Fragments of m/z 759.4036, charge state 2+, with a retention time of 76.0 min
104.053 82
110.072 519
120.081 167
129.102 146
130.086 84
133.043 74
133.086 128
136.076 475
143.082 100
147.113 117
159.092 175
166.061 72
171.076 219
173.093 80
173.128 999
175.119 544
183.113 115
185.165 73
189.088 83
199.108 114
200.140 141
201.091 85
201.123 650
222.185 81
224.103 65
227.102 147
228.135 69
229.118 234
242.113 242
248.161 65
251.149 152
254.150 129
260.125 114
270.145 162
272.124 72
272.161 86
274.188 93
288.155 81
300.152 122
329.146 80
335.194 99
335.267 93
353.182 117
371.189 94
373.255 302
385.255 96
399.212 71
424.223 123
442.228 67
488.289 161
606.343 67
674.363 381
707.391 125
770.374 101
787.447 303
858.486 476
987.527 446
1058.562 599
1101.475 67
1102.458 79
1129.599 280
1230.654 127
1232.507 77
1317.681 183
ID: SLSTAAEALWDVVR
Posterior probability: 99%
Also possible: n/a
Modified residues: none
Matched intensity: 61%
Backbone bonds with an ion: 12 of 13
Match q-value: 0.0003
Peak annotations: 143.082 is internal AA, 159.092 is imm(W), 171.076 is internal ST-H2O, 173.093 is internal TA, 173.128 is a2, 175.119 is y1, 183.113 is b2-H2O, 189.088 is internal ST, 201.123 is b2, 242.113 is internal STA-H2O, 260.125 is internal STA, 270.145 is b3-H2O, 272.124 is internal AAE, 274.188 is y2, 288.155 is b3, 371.189 is b4-H2O, 373.255 is y3, 442.228 is b5-H2O, 488.289 is y4, 674.363 is y5, 787.447 is y6, 858.486 is y7, 987.527 is y8, 1058.562 is y9, 1129.599 is y10, 1230.654 is y11, 1317.681 is y12

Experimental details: For digestion, trypsin was used. These are HCD spectra acquired on Q Exactive HF.